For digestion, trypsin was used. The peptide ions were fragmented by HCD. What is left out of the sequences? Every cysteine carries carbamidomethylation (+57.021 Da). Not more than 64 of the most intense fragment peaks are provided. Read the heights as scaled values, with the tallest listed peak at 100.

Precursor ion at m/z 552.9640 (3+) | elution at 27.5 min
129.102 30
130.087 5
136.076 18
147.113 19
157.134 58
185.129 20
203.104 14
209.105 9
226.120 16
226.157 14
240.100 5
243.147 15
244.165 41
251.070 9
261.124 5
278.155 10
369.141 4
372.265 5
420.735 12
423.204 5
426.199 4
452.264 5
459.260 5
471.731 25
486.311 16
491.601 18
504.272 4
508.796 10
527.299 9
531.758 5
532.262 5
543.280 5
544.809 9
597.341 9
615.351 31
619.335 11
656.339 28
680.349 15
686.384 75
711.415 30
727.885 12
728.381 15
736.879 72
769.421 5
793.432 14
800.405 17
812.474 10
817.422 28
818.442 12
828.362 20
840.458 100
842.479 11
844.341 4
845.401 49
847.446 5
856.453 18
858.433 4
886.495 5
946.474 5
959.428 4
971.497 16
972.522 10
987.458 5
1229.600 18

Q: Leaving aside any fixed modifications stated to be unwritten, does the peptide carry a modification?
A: No reportable modification.

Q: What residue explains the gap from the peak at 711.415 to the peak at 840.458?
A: The gap comes to 129.043. The residue that fits is glutamate (E), residue mass 129.043.

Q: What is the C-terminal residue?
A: It is lysine (K).

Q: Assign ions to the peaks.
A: 147.11 [y1 +K]; 244.17 [y2 +P]; 372.27 [y3 +K]; 486.31 [y4 +N]; 615.35 [y5 +E]; 686.38 [y6 +A]; 817.42 [y7 +M]; 946.47 [y8 +E]; 680.35 [y11²⁺ +REQ]; 736.88 [y12²⁺ +I]; 793.43 [y13²⁺ +L]; 185.13 [b2 +AL]; 711.42 [b6]; 840.46 [b7 +E]; 420.74 [b7²⁺]; 971.50 [b8 +M]; 129.10 [y1-H2O]; 130.09 [y1-NH3]; 226.16 [y2-H2O]; 597.34 [y5-H2O]; 800.41 [y7-NH3]; 727.89 [y12-H2O²⁺]; 728.38 [y12-NH3²⁺]; 157.13 [a2]; 243.15 [internal NK]

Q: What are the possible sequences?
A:
* ALIREQEMAENKPK 99%

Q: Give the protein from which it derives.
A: Prospero homeobox protein 1 (PROX1, Q92786), residues 313 to 326.

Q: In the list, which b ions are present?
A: b2, b6, b7 and b8.